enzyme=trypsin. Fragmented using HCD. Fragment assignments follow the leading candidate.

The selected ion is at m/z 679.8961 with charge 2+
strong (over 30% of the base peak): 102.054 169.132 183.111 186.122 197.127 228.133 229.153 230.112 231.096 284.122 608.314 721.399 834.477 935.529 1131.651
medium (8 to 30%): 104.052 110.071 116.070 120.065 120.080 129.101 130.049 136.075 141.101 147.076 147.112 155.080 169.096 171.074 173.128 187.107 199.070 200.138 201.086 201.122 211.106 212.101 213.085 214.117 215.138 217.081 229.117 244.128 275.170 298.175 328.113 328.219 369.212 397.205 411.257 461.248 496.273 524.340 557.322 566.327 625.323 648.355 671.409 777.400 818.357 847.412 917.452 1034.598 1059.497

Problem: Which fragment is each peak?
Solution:
120.080 → immonium F
129.101 → y1-H2O
147.112 → y1
200.138 → a2
211.106 → b2-NH3
228.133 → b2
275.170 → y2
298.175 → internal-PVT
328.219 → internal-TLI
411.257 → internal-PVTL
461.248 → y3
524.340 → internal-PVTLI
557.322 → y9-H2O^2
566.327 → y9^2
608.314 → y4
671.409 → internal-PVTLIF
721.399 → y5
834.477 → y6
935.529 → y7
1034.598 → y8
1131.651 → y9

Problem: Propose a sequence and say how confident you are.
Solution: LNPVTLIFWQK
Match confidence: confident, 99%

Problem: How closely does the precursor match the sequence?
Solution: Using the theoretical m/z of 679.8952, one obtains an error of +1.4 ppm.

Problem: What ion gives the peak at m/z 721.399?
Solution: m/z 721.399 represents y5, namely the last 5 residues (IFWQK), charge 1+.

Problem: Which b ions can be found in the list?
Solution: b2.

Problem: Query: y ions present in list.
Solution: y1, y2, y3, y4, y5, y6, y7, y8 and y9.